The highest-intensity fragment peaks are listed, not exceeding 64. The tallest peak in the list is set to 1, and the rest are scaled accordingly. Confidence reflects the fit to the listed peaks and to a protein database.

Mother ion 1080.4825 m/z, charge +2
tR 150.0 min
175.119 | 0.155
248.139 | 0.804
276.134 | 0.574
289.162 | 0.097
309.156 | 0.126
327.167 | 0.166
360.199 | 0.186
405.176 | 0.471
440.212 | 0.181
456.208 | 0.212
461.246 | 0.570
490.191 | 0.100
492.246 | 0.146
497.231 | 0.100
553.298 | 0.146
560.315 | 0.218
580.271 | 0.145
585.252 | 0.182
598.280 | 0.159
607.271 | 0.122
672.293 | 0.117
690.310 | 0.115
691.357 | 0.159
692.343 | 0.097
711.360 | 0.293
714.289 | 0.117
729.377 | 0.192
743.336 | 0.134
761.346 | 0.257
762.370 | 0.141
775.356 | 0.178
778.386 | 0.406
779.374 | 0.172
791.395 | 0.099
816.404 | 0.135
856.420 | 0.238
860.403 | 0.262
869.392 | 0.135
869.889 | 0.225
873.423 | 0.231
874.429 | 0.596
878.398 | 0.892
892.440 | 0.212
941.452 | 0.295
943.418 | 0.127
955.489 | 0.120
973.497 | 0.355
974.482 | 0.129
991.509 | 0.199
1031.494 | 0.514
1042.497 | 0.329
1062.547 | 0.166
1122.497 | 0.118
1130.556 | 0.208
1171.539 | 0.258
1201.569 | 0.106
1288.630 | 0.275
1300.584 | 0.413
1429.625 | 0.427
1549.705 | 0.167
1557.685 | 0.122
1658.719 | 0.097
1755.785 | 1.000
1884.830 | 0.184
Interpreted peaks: y1 +R = 175.119, y2 +N = 289.162, y3 +A = 360.199, y4 +T = 461.246, y5 +V = 560.315, y6 +M = 691.357, y7 +S = 778.386, y8 +Y = 941.452, y9 +T = 1042.497, y10 +E = 1171.539, y11 +E = 1300.584, y12 +E = 1429.625, y13 +Q = 1557.685, y14 +T = 1658.719, y15 +P = 1755.785, y15++ = 878.398, y16 +E = 1884.830, b2 +[Carbamidomethyl]-AF = 276.134, b3 +E = 405.176, y15-H2O++ = 869.392, y15-NH3++ = 869.889, a2 = 248.139, int PTQ-H2O = 309.156, int PTQ = 327.167, int EPTQ = 456.208, int PTQEE = 585.252, int PTQEEE = 714.289
Possible sequences:
1. [Carbamidomethyl]-AFEPTQEEETYSMVTANR [70%]
2. another sequence or form [30%]
Observed mass: 2158.950 Da

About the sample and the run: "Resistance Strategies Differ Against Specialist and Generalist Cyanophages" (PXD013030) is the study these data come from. Sample conditions: organism: Synechococcus; treatment: uninfected. Cleaved with trypsin. Acquired on Q Exactive with HCD.